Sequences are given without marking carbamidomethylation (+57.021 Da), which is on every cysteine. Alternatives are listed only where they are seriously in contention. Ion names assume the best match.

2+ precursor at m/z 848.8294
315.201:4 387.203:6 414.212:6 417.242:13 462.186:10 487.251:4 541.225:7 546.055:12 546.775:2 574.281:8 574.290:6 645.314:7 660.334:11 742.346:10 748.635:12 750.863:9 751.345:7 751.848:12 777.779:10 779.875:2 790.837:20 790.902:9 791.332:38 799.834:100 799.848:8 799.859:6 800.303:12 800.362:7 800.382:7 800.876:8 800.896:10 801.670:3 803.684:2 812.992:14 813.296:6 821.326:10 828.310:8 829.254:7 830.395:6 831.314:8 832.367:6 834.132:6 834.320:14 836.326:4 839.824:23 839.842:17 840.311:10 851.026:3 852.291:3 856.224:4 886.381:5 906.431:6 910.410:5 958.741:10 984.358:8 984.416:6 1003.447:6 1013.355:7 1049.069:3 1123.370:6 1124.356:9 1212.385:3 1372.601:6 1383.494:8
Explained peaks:
ion	m/z
y3	417.24
y6	828.31
y8	1123.37
b5	487.25
b6	574.28
b9	984.36
b9-H3PO4	886.38
parent-H3PO4^2	799.83
parent-H2O^2	839.82
parent-NH3^2	840.31
Rank 1: KADATSS[+79.9663]QDS[+79.9663]ELER - good
Mods: phosphorylation on S7 and phosphorylation on S10 | Theoretical neutral mass: 1695.6390 Da | Cleavages seen: 5 of 13 | Precursor neutral mass: 1695.644 Da

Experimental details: Organism: Homo sapiens. Recorded for this sample: strain: HEK293T; material: cell lysate; extract: TiO2 phosphopeptide enrichment. Digestion enzyme: trypsin.